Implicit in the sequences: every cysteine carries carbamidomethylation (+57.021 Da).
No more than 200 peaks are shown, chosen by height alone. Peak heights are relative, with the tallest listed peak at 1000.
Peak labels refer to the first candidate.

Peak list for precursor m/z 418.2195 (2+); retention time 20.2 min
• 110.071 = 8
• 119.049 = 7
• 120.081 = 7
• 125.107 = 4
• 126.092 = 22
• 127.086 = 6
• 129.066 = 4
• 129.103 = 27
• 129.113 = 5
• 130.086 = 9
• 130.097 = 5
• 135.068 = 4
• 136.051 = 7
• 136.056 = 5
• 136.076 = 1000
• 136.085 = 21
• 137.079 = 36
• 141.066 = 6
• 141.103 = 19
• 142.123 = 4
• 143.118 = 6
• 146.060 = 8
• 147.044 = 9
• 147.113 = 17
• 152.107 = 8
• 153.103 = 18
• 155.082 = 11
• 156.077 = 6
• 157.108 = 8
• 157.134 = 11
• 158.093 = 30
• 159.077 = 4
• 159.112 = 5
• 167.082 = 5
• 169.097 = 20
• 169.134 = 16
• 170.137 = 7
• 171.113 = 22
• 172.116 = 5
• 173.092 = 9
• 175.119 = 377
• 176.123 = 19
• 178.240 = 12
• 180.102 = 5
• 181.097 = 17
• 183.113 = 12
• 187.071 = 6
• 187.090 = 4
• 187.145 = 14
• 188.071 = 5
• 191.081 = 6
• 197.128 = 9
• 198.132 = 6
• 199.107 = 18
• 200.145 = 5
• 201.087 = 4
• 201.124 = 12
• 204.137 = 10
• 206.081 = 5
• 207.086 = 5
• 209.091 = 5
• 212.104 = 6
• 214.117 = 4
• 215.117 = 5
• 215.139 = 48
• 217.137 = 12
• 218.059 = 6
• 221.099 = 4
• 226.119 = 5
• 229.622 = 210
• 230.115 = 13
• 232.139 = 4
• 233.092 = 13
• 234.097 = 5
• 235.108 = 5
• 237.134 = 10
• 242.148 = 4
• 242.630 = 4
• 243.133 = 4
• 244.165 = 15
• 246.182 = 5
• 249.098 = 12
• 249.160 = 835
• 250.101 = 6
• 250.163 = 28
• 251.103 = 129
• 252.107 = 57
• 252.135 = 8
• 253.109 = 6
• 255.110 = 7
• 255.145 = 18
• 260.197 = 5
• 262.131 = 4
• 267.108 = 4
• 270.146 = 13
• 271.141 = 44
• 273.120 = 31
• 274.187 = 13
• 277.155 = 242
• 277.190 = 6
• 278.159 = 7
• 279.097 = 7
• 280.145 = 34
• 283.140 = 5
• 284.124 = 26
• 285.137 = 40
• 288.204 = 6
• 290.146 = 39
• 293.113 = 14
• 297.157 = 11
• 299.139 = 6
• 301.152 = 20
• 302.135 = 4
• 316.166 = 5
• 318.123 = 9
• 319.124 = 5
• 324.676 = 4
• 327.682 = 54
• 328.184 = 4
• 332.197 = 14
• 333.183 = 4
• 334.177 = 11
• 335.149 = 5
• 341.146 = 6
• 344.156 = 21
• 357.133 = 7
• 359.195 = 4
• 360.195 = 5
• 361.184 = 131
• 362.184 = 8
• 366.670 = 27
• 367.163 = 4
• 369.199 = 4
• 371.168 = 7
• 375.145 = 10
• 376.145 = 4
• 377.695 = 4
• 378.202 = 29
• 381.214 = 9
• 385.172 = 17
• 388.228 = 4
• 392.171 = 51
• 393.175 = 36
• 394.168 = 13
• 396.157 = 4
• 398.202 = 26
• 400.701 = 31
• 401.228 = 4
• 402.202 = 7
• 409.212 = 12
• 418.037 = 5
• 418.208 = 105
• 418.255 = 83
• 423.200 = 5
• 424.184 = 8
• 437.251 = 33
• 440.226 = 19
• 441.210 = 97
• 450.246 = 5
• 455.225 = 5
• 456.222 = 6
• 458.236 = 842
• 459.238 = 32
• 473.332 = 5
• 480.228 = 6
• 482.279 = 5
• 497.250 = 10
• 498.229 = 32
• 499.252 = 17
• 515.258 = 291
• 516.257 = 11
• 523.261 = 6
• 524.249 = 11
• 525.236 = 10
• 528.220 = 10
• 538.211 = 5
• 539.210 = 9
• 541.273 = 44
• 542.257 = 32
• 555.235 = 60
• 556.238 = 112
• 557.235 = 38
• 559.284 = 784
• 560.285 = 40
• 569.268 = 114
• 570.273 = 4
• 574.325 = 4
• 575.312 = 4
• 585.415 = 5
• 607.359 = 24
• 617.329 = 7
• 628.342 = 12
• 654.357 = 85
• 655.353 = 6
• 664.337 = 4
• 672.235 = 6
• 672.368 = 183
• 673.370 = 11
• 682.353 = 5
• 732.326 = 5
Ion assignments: 175.12 is y1 +R, 290.15 is y2 +D, 361.18 is y3 +A, 458.24 is y4 +P, 229.62 is y4^2+, 559.28 is y5 +T, 280.15 is y5^2+, 672.37 is y6 +L, 277.16 is b2 +YL, 378.20 is b3 +T, 157.11 is y1-18, 158.09 is y1-17, 273.12 is y2-17, 344.16 is y3-17, 440.23 is y4-18, 441.21 is y4-17, 541.27 is y5-18, 542.26 is y5-17, 271.14 is y5-18^2+, 654.36 is y6-18, 327.68 is y6-18^2+, 360.20 is b3-18, 249.16 is a2, 409.21 is precursor-18^2+, 141.10 is int. PA-28, 159.08 is int. AD-28, 169.10 is int. PA, 171.11 is int. TP-28, 181.10 is int. TP-18, 187.07 is int. AD, 187.15 is int. LT-28, 197.13 is int. LT-18, 199.11 is int. TP, 215.14 is int. LT, 252.14 is int. TPA-18, 270.15 is int. TPA, 284.12 is int. PAD, 385.17 is int. TPAD, 129.11 is imm(R), 136.08 is imm(Y), 137.08 is imm(Y) iso1, 172.12 is int. TP-28 iso1, 176.12 is y1 iso1, 250.16 is a2 iso1, 278.16 is b2 iso1, 328.18 is y6-18^2+ iso1, 362.18 is y3 iso1, 459.24 is y4 iso1, 560.29 is y5 iso1, 673.37 is y6 iso1
Top candidate: YLTPADR
P(correct): 99%
Other contenders: none found
PTMs: none; Elemental formula: C37H58N10O12; Explained intensity: 71%; Bonds covered: 6 of 6; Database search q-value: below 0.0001; Precursor neutral mass: 834.424 Da

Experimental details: The origin of the sample is Moorella thermoacetica ATCC 39073. Sample conditions: strain: ATCC 39073. The sample was digested using trypsin. Instrument: Orbitrap Fusion Lumos; fragmentation: HCD.